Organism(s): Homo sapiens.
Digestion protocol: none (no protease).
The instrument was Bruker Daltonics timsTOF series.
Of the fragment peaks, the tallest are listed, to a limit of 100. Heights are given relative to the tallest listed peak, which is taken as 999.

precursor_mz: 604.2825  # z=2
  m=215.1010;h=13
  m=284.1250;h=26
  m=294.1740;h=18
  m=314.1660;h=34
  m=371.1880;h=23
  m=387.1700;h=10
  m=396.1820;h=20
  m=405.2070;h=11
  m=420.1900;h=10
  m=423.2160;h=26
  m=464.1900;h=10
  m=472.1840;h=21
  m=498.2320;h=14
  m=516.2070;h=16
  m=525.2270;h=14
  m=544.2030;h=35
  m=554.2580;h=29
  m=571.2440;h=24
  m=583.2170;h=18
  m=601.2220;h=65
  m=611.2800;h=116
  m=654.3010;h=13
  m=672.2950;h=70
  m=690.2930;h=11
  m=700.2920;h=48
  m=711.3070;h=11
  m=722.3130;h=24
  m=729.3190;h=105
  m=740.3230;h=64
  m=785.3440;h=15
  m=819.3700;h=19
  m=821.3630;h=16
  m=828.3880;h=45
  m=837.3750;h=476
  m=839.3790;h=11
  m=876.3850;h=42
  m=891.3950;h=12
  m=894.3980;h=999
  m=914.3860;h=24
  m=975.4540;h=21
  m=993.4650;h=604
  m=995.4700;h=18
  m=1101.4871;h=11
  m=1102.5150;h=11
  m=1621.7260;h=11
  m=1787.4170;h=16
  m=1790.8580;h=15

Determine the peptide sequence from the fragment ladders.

Precursor m/z = 604.2825, charge = 2+, neutral mass = 1206.550 Da.

y ions read from the C-terminal end; the starting point is water plus a proton (19.018):
y2 294.1740: +275.1562 = a gap that fits F + K (order open)
y3 423.2160: +129.0420 = E
y4 554.2580: +131.0420 = M
y5 611.2800: +57.0220 = G
y6 740.3230: +129.0430 = E
y7 837.3750: +97.0520 = P
y8 894.3980: +57.0230 = G
y9 993.4650: +99.0670 = V
From the last y ion up to MH+: 214.09 = a gap that fits D + V (order open)

b series, N-terminal end first, starting from the mass of a proton (1.007):
b2 215.1010: +214.0937 = a gap that fits D + V (order open)
b3 314.1660: +99.0650 = V
b4 371.1880: +57.0220 = G
b(n) 654.3010: +283.1130 = a gap that fits P + W (order open)
b(n) 785.3440: +131.0430 = M
b(n) 914.3860: +129.0420 = E
Remainder from the last b ion to MH+ minus water: 275.16 = a gap that fits F + K (order open)

So far the sequence reads [214.0937]VGPEGME[275.1562], with masses in place of the unread parts.

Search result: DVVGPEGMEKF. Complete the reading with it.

- DV: calculated 214.095, observed 214.0937
- KF: calculated 275.163, observed 275.1562
Peptide mass: 1206.559 Da (calculated).

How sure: high
Annotation:
215.1010 → b2
284.1250 → internal GPE
294.1740 → y2
314.1660 → b3
371.1880 → b4
405.2070 → y3-H2O
423.2160 → y3
544.2030 → internal PEGME
554.2580 → y4
611.2800 → y5
654.3010 → b7
672.2950 → internal PEGMEK
722.3130 → y6-H2O
740.3230 → y6
785.3440 → b8
819.3700 → y7-H2O
837.3750 → y7
876.3850 → y8-H2O
894.3980 → y8
914.3860 → b9
975.4540 → y9-H2O
993.4650 → y9